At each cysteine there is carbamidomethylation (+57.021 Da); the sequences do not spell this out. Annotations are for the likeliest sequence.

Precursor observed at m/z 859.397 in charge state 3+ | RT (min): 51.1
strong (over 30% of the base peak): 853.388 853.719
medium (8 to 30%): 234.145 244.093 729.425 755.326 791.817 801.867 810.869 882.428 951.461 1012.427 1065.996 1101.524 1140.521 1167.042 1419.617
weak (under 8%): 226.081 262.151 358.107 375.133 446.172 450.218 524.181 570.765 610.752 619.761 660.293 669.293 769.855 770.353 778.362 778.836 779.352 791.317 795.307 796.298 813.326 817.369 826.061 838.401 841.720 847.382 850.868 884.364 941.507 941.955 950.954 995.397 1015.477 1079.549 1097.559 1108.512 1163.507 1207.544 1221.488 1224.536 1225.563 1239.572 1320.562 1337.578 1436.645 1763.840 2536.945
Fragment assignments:
226.081: b2-18
234.145: y2
244.093: b2
358.107: b3-17
375.133: b3
446.172: b4
450.218: y4
570.765: y10^2
610.752: b11-18^2
619.761: b11^2
660.293: b12-18^2
669.293: b12^2
755.326: y7
778.362: y21^3
795.307: b7-18
796.298: b7-17
813.326: b7
838.401: b15-17^2
853.388: precursor-18^3
853.719: precursor-17^3
882.428: y16^2
884.364: y8
941.955: y17-18^2
950.954: y17^2
951.461: y17^2 iso1
995.397: y9-17
1012.427: y9
1015.477: y18^2
1065.996: y19^2
1101.524: y20^2
1140.521: y10
1163.507: b21-17^2
1167.042: y21^2
1221.488: b11-17
1224.536: y22^2
1239.572: y11
1320.562: b12-17
1337.578: b12
1419.617: b13-17
1436.645: b13
1763.840: y16
Rank 1: QDMATEHPQAEVVKQESSMSESK (confidence 0.99)
PTMs: none | Theoretical neutral mass: 2575.1530 Da | Explained intensity: 76% | Backbone bonds with an ion: 15 of 22 | Protein match: NK-tumor recognition protein (NKTR, P30414) | Protein positions: 1164-1186 | Order not shown by the fragments: P8-E11, S17-M19, S20-E21, S22-K23

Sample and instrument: The analysed material came from Homo sapiens. The protease used was trypsin. Acquired with HCD fragmentation.